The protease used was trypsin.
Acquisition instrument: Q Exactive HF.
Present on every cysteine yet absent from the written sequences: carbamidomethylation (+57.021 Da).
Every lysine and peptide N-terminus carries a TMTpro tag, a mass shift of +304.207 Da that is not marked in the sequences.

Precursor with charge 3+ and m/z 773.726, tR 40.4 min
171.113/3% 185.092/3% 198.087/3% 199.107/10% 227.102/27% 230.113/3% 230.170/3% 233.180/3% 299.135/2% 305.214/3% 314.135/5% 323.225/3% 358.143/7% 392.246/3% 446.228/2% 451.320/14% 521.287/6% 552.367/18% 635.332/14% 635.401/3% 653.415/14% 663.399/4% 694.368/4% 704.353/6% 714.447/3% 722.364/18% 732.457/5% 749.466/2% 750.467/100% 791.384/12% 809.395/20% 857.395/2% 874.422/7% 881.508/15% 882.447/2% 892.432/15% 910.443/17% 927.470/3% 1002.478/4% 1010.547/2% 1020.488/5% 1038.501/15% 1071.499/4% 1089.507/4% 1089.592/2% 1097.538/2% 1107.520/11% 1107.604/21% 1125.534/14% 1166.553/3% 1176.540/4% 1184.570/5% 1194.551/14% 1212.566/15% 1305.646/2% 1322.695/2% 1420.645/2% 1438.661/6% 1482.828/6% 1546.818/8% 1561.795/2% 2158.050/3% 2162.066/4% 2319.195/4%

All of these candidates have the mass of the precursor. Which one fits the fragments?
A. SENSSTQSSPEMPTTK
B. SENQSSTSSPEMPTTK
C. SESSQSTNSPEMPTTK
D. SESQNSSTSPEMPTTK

The answer is A, SENSSTQSSPEMPTTK. In terms of matched b and y ions, the counts are 17 for A, 14 for B, 13 for C and 12 for D.

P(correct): 99%
Peaks accounted for: 171.11 is internal PT-CO, 185.09 is internal SP, 199.11 is internal PT, 227.10 is internal PE, 230.11 is internal TQ, 305.21 is whole tag, 314.14 is internal SPE, 358.14 is internal PEM, 392.25 is b1, 451.32 is y1, 521.29 is b2, 552.37 is y2, 635.33 is b3, 635.40 is y3-H2O, 653.42 is y3, 694.37 is a4, 704.35 is b4-H2O, 722.36 is b4, 732.46 is y4-H2O, 750.47 is y4, 791.38 is b5-H2O, 809.40 is b5, 881.51 is y5, 882.45 is a6, 892.43 is b6-H2O, 910.44 is b6, 1010.55 is y6, 1020.49 is b7-H2O, 1038.50 is b7, 1089.59 is y7-H2O, 1097.54 is a8, 1107.52 is b8-H2O, 1107.60 is y7, 1125.53 is b8, 1184.57 is a9, 1194.55 is b9-H2O, 1212.57 is b9, 1420.65 is b11-H2O, 1438.66 is b11